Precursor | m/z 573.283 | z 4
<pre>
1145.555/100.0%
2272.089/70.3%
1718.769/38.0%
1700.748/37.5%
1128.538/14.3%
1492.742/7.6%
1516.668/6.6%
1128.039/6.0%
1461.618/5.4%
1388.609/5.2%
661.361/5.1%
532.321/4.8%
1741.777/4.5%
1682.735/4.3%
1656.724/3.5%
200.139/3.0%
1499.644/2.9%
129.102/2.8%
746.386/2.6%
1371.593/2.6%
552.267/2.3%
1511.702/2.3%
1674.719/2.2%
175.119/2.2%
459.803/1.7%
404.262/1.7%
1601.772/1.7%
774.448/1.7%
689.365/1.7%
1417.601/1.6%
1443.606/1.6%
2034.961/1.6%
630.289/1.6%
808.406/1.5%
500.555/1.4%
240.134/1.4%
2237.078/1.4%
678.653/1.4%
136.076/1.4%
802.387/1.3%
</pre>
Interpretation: QKHSQAVEELAEQLEQTKR, carrying a calcium ion in place of two protons (+37.947 Da) at an undetermined site [toss-up, 40%]; alternatively anything else [toss-up, 60%]
Observed mass: 2289.103 Da
Annotated peaks: y1 = 175.119, b2-NH3 = 240.134, y3 = 404.262, y4 = 532.321, b11++ = 630.289, y5 = 661.361, y17+++ = 678.653, y6 = 774.448, prec++ = 1145.555, b12-NH3 = 1371.593, b12 = 1388.609, b13-NH3 = 1499.644, y12 = 1511.702, b13 = 1516.668, b15-NH3 = 1741.777

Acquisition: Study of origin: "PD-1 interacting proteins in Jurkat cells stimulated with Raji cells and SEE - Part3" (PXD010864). The sample was sourced from Homo sapiens. Sample conditions: strain: Jurkat T cells with Raji B cells; material: cell lysate; extract: Strep-Tactin affinity purification of PD-1 complexes. For digestion, trypsin was used. Data were collected on Orbitrap Fusion Lumos. Processing: isotope clusters collapsed and converted to charge 1; other peaks left as measured.